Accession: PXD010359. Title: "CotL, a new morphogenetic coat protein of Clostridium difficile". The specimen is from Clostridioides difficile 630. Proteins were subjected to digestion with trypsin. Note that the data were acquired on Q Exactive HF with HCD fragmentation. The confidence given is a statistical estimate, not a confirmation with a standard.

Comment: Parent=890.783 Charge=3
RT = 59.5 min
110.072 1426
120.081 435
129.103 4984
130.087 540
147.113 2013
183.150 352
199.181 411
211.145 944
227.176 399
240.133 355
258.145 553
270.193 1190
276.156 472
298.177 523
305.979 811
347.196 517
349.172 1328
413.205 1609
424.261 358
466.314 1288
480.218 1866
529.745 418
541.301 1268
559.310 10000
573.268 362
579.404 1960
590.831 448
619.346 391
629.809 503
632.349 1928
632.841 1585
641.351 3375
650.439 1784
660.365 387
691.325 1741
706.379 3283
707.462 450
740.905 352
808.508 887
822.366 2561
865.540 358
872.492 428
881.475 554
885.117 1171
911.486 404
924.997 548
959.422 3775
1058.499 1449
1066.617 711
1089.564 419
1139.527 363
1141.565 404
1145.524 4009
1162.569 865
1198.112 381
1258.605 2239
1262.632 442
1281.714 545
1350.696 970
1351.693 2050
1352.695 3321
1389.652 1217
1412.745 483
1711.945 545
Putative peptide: RIPVIAGTGSNNTMLSVHMSQEAEK (99%)
Matched intensity: 64%
Cleavages seen: 19 of 24
Source protein: 4-hydroxy-tetrahydrodipicolinate synthase (dapA2, Q17ZW8)
Position in protein: 71-95
Neutral mass: 2669.327 Da
Order not fixed by the main ion series: R1-I2, P3-V4, S10-N11, S20-E22
Fragment matches:
110.072 1426 <H immonium>
120.081 435 <?>
129.103 4984 <y1-H2O>
130.087 540 <y1-NH3>
147.113 2013 <y1>
183.150 352 <int IP-CO>
199.181 411 <?>
211.145 944 <int IP>
227.176 399 <?>
240.133 355 <?>
258.145 553 <y2-H2O>
270.193 1190 <b2>
276.156 472 <y2>
298.177 523 <?>
305.979 811 <?>
347.196 517 <y3>
349.172 1328 <?>
413.205 1609 <?>
424.261 358 <b9-H2O++>
466.314 1288 <b4>
480.218 1866 <y8++>
529.745 418 <y9++>
541.301 1268 <?>
559.310 10000 <?>
573.268 362 <y10++>
579.404 1960 <b5>
590.831 448 <b12++>
619.346 391 <?>
629.809 503 <y11++>
632.349 1928 <b13-H2O++>
632.841 1585 <b13-NH3++>
641.351 3375 <b13++>
650.439 1784 <b6>
660.365 387 <?>
691.325 1741 <y6>
706.379 3283 <?>
707.462 450 <b7>
740.905 352 <?>
808.508 887 <b8>
822.366 2561 <y7>
865.540 358 <b9>
872.492 428 <?>
881.475 554 <?>
885.117 1171 <prec-NH3+++>
911.486 404 <?>
924.997 548 <b18++>
959.422 3775 <y8>
1058.499 1449 <y9>
1066.617 711 <b11>
1089.564 419 <b21-NH3++>
1139.527 363 <?>
1141.565 404 <?>
1145.524 4009 <y10>
1162.569 865 <b22++>
1198.112 381 <b23++>
1258.605 2239 <y11>
1262.632 442 <b24++>
1281.714 545 <b13>
1350.696 970 <?>
1351.693 2050 <?>
1352.695 3321 <?>
1389.652 1217 <y12>
1412.745 483 <b14>
1711.945 545 <b17>